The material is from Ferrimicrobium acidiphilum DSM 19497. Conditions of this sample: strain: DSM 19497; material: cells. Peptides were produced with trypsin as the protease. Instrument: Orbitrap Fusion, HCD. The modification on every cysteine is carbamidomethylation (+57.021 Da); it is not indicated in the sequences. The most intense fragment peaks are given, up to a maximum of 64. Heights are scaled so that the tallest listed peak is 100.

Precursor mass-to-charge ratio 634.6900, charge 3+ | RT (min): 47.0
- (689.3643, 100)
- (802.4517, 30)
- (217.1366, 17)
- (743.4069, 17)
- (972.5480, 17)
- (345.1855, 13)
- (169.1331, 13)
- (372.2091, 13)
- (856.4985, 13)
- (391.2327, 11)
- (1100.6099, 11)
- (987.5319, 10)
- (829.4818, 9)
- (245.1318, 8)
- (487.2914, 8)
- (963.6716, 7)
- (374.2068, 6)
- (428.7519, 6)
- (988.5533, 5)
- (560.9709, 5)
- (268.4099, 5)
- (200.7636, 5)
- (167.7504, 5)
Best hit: LMPIYLAQGLLPSNPFK
Confidence: highly likely, 90%
Modifications: none | Molecular formula: C91H144N20O22S | Theoretical neutral mass: 1901.0485 Da | Bonds covered: 7 of 16 | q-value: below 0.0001 | Protein: Pyruvate, phosphate dikinase (ppdK, A0A0D8FS54) | Protein positions: 784-800 | Organism: Ferrimicrobium acidiphilum | Measured neutral mass: 1901.048 Da | Stretches of unproven order: L1-M2, P3-A7, P12-N14, P15-K17
Peak annotations:
- (689.3643, 100) "y6"
- (802.4517, 30) "b7"
- (217.1366, 17) "a2"
- (743.4069, 17) "?"
- (972.5480, 17) "y9"
- (345.1855, 13) "y6 2+"
- (169.1331, 13) "?"
- (372.2091, 13) "?"
- (856.4985, 13) "?"
- (391.2327, 11) "y3"
- (1100.6099, 11) "b10"
- (987.5319, 10) "b9"
- (829.4818, 9) "?"
- (245.1318, 8) "b2"
- (487.2914, 8) "internal PIYL"
- (963.6716, 7) "?"
- (374.2068, 6) "y3-NH3"
- (428.7519, 6) "?"
- (988.5533, 5) "?"
- (560.9709, 5) "?"
- (268.4099, 5) "?"
- (200.7636, 5) "?"
- (167.7504, 5) "?"